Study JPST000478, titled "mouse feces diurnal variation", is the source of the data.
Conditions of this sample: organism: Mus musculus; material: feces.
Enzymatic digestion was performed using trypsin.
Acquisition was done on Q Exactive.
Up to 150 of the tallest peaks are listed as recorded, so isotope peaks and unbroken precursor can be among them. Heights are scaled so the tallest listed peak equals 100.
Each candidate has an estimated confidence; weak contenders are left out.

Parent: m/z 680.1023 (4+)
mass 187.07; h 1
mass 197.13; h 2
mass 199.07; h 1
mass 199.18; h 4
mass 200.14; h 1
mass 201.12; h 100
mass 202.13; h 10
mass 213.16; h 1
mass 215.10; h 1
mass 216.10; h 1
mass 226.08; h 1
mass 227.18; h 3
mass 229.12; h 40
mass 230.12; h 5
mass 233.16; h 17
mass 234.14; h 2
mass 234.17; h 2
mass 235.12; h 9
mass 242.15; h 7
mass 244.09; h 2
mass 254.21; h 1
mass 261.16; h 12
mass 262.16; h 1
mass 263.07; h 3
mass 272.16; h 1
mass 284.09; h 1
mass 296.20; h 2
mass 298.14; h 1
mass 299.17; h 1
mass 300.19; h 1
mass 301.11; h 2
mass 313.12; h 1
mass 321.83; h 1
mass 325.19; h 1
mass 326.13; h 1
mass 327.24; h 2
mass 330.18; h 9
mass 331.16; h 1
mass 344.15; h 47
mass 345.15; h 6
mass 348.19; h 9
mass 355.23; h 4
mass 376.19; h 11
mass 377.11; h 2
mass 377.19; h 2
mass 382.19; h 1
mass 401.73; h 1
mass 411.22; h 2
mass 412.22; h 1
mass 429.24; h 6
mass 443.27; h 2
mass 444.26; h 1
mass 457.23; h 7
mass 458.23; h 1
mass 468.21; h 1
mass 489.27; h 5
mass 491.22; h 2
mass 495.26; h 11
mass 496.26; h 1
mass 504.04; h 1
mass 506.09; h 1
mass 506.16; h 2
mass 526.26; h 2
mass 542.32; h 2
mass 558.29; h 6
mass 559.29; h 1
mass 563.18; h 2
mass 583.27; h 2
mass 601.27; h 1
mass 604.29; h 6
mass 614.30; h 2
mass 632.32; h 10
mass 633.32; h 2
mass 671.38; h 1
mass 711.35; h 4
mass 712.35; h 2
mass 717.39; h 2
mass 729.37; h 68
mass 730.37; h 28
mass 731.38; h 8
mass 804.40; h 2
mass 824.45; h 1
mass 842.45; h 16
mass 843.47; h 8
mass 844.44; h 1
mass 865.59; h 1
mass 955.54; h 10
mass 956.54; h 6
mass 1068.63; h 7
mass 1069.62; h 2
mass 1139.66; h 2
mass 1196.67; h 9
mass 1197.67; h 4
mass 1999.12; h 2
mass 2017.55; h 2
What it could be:
1) DLDIFLSIVDM(ox)NEGALLLPHFNSK, probability 0.99
PTMs: oxidation on M11 | Calculated mass: 2716.3782 Da | Share of listed intensity explained: 90% | Precursor neutral mass: 2716.380 Da
Matched peaks: 187.07 int. EG, 199.18 int. LL-CO, 201.12 a2, 202.13 a2 M+1, 213.16 int. IV, 215.10 int. VD, 216.10 int. NE-CO, 226.08 int. NE-H2O, 227.18 int. LL, 229.12 b2, 230.12 b2 M+1, 233.16 int. IF-CO, 234.14 y2, 234.17 int. IF-CO M+1, 235.12 int. PH, 242.15 int. GAL, 244.09 int. NE, 261.16 int. IF, 262.16 int. IF M+1, 263.07 int. DM(ox), 301.11 int. NEG, 326.13 b3-H2O, 330.18 y3-H2O, 331.16 y3-NH3, 344.15 b3, 345.15 b3 M+1, 348.19 y3, 355.23 int. GALL, 376.19 int. DIF, 377.11 int. DM(ox)N, 377.19 int. DIF M+1, 382.19 int. PHF, 429.24 a4, 457.23 b4, 458.23 b4 M+1, 489.27 int. LDIF, 495.26 y4, 496.26 y4 M+1, 506.16 int. DM(ox)NE, 583.27 int. PHFNS, 604.29 b5, 614.30 y5-H2O, 632.32 y5, 633.32 y5 M+1, 711.35 y6-H2O, 712.35 y6-H2O M+1, 717.39 b6, 729.37 y6, 730.37 y6 M+1, 731.38 y6 M+2, 804.40 b7, 824.45 y7-H2O, 842.45 y7, 955.54 y8, 956.54 y8 M+1, 1068.63 y9, 1139.66 y10, 1196.67 y11, 1197.67 y11 M+1